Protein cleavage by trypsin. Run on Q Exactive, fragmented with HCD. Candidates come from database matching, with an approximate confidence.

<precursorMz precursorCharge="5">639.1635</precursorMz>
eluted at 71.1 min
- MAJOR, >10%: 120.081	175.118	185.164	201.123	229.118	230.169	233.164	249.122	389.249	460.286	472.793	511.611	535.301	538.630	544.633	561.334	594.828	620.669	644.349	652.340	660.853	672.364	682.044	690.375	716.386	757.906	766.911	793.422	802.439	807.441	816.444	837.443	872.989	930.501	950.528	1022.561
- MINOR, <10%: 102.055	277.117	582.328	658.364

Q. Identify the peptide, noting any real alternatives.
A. IK[TMT6plex]EDEDDK[TMT6plex]TVLDLAVVLFETATLR (prob. 99%)

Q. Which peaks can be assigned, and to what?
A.
175.118  y(1)
389.249  y(3)
460.286  y(4)
561.334  y(5)
690.375  y(6)
837.443  y(7)
950.528  y(8)
716.386  b(8)^2+
766.911  b(9)^2+
511.611  b(9)^3+
816.444  b(10)^2+
544.633  b(10)^3+
872.989  b(11)^2+
582.328  b(11)^3+
930.501  b(12)^2+
620.669  b(12)^3+
658.364  b(13)^3+
1022.561  b(14)^2+
682.044  b(14)^3+
672.364  y(6)-18
757.906  b(9)-18^2+
807.441  b(10)-18^2+
201.123  internal-TV
229.118  internal-LD
249.122  internal-FE-28
277.117  internal-FE
102.055  E immonium
120.081  F immonium
230.169  whole tag